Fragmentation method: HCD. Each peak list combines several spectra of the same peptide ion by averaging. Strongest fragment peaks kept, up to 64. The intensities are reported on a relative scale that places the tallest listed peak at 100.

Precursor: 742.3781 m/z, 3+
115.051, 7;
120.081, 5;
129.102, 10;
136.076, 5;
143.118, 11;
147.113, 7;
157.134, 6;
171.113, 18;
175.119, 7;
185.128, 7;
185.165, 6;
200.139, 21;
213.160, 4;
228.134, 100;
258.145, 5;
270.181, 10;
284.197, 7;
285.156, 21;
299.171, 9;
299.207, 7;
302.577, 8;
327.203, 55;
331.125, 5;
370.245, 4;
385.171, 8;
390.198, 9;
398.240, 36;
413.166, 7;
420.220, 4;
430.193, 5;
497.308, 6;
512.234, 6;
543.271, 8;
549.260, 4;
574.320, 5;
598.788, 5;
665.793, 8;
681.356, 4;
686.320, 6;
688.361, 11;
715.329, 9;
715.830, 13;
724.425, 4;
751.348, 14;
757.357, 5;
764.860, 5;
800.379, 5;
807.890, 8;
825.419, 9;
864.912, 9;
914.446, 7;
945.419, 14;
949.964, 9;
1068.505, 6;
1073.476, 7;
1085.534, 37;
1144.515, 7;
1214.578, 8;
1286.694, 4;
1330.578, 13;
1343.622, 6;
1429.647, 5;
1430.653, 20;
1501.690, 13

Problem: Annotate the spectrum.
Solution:
- 115.051: b1
- 129.102: y1-H2O
- 136.076: immonium Y
- 143.118: internal-VA-CO
- 147.113: y1
- 157.134: internal-LA-CO
- 171.113: internal-VA
- 185.128: internal-LA
- 185.165: internal-LV-CO
- 200.139: a2
- 213.160: internal-LV
- 228.134: b2
- 258.145: y2-H2O
- 270.181: internal-VAV
- 284.197: internal-LVA
- 285.156: internal-AVN
- 299.171: internal-NLA
- 299.207: a3
- 327.203: b3
- 370.245: a4
- 390.198: y3
- 398.240: b4
- 497.308: b5
- 543.271: y9^2+
- 574.320: y5
- 598.788: y10-H2O^2+
- 688.361: y6
- 715.830: y12^2+
- 751.348: y13^2+
- 807.890: y14^2+
- 825.419: y7
- 864.912: y15^2+
- 914.446: y16^2+
- 949.964: y17^2+
- 1068.505: y9-NH3
- 1085.534: y9
- 1214.578: y10
- 1343.622: y11
- 1430.653: y12
- 1501.690: y13

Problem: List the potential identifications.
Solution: (+43.01)-ALVAVNLASEEPYHNALNEK 0.99

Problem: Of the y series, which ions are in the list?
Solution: y1, y3, y5, y6, y7, y9, y10, y11, y12, y13, y14, y15, y16 and y17.

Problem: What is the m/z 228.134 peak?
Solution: m/z 228.134 is assigned as b2, that is, the first 2 residues (AL), charge 1+.

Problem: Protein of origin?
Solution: Universal stress protein E (uspE, P0AAC0), residues 156 to 175.

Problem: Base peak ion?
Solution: That peak, m/z 228.134, is b2: the first 2 residues (AL), charge 1+.